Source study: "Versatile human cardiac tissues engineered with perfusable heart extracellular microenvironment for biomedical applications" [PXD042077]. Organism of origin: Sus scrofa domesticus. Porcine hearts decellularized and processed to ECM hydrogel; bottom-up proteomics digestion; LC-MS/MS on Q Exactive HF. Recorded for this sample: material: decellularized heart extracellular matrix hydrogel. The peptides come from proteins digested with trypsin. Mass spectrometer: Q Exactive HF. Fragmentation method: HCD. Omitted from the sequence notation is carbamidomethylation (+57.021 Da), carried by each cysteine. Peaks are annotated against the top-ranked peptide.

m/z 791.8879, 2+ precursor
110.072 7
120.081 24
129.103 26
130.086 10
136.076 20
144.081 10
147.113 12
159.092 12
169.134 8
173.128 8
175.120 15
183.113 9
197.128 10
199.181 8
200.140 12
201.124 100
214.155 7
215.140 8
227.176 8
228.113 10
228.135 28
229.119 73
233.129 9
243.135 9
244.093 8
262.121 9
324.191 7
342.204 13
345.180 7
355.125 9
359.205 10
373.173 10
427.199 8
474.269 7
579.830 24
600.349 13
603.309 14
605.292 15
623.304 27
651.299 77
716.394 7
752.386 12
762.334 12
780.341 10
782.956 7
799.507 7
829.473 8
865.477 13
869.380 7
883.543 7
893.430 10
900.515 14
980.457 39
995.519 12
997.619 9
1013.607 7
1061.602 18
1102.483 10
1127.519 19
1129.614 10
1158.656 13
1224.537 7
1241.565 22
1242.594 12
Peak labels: y1+ 147.113, y5+ 651.299, y6+ 780.341, y7+ 893.430, y8+ 980.457, y9+ 1127.519, y10+ 1241.565, b2+ 229.119, b3+ 342.204, b5+ 603.309, y1-H2O+ 129.103, y1-NH3+ 130.086, y3-H2O+ 373.173, y6-H2O+ 762.334, y10-NH3+ 1224.537, b3-H2O+ 324.191, a2+ 201.124, internal-LL-CO 199.181, internal-LN-CO 200.140, internal-LE-CO 215.140, internal-LL 227.176, internal-LN 228.135, internal-LE 243.135, internal-NF 262.121, imm(F) 120.081, imm(Y) 136.076
Proposed sequence: DLLNFSLEPYS[Formyl]EK
Certainty: 0.85
Not ruled out: something unlisted 0.15
Modified residues: formylation on S11 | Share of listed intensity explained: 59% | Bonds covered: 8 of 12 | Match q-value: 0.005 | From protein: Protein-glutamine gamma-glutamyltransferase 2 (TGM2, A0A0B8RZZ6) | Precursor neutral mass: 1581.761 Da | Stretches of unproven order: D1-L2, P9-E12